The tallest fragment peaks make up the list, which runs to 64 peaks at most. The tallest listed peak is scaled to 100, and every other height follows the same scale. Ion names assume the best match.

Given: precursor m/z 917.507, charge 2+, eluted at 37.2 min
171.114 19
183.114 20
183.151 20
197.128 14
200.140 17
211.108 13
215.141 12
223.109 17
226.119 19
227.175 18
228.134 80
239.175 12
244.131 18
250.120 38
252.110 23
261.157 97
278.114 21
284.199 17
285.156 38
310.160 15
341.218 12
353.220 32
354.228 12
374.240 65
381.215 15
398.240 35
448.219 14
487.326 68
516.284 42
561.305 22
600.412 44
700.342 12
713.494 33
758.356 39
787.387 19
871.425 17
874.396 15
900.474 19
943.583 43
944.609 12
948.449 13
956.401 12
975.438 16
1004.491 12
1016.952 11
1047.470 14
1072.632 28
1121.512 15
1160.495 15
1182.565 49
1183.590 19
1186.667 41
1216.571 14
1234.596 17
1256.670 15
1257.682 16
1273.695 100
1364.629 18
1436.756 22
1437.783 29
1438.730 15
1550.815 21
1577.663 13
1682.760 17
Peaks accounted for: 261.157 (y2+ +NK), 374.240 (y3+ +L), 487.326 (y4+ +L), 600.412 (y5+ +L), 713.494 (y6+ +I), 943.583 (y8+ +TE), 1072.632 (y9+ +E), 1186.667 (y10+ +N), 1273.695 (y11+ +S), 1436.756 (y12+ +Y), 1550.815 (y13+ +N), 171.114 (b2+ +LG), 284.199 (b3+ +L), 398.240 (b4+ +N), 561.305 (b5+ +Y), 1121.512 (b10+), 1234.596 (b11+ +I), 244.131 (y2-NH3+), 1256.670 (y11-NH3+), 381.215 (b4-NH3+), 874.396 (b8-NH3+), 975.438 (b9-NH3+), 1216.571 (b11-H2O+), 200.140 (internal LN-CO), 227.175 (internal IL), 228.134 (internal LN), 250.120 (internal NY-CO), 278.114 (internal NY), 285.156 (internal GLN), 341.218 (internal LLN), 448.219 (internal GLNY), 1257.682 (y11-NH3+ 13C)
Best match: LGLNYSNETEILLLNK 99%
Modifications: none
Backbone bonds with an ion: 12 of 15
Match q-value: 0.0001
Precursor neutral mass: 1832.999 Da

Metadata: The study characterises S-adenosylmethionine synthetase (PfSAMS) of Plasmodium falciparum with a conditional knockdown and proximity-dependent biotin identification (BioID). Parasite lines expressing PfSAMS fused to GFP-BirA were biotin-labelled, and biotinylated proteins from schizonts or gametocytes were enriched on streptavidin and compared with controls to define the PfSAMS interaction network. Recorded for this sample: organism: Plasmodium falciparum; strain: NF54; extract: streptavidin pull-down of biotinylated proteins; method: nanoLC-MS/MS Orbitrap Exploris 480 DDA positive mode. Proteolytic enzyme: trypsin. Fragmentation was done with HCD.